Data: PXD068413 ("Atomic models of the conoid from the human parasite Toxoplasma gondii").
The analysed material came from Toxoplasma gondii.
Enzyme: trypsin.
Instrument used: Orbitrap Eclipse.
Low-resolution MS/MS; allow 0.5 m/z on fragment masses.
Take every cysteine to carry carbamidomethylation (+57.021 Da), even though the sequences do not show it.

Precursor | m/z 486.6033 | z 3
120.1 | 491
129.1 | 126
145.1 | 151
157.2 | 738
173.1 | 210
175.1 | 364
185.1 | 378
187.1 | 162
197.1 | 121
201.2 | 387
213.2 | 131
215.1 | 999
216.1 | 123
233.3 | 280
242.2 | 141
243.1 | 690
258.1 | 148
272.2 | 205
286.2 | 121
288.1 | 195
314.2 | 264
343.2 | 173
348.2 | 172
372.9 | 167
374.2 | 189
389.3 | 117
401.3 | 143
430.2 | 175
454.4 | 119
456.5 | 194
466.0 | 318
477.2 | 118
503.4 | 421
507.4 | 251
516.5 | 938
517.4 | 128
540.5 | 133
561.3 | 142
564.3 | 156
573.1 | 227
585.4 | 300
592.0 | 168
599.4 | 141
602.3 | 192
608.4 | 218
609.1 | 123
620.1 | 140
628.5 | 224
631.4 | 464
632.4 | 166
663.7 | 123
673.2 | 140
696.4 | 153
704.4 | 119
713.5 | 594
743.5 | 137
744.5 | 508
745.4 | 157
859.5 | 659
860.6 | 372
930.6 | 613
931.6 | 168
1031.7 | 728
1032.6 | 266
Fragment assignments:
ion	m/z
y1	175.1
y3	374.2
y4	503.4
y5	631.4
y6	744.5
y6^2	372.9
y7	859.5
y7^2	430.2
y8	930.6
y8^2	466.0
y9	1031.7
y9^2	516.5
y10^2	573.1
y11^2	608.4
y12^2	673.2
b2	243.1
b3	314.2
b6	599.4
y1-18	157.2
y9-18^2	507.4
b7-18	696.4
a2	215.1
a3 or y2-17	286.2
y5 isotope	632.4
y6 isotope	745.4
y7 isotope	860.6
y8 isotope	931.6
y9 isotope	1032.6
Assignment: LEALTADLQEAKR - 99%
Mods: none | Chemical formula: C62H108N18O22 | Calculated monoisotopic mass: 1456.7886 Da | Precursor error: -0.3 ppm | Intensity explained: 60% | Cleavages seen: 11 of 12 | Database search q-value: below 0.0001 | Protein: PH domain-containing protein (TGME49_208340, S8GKP6) | Position in protein: 1045-1057 | Protein's organism: Toxoplasma gondii | Measured neutral mass: 1456.788 Da | Order not fixed by the main ion series: A11-K12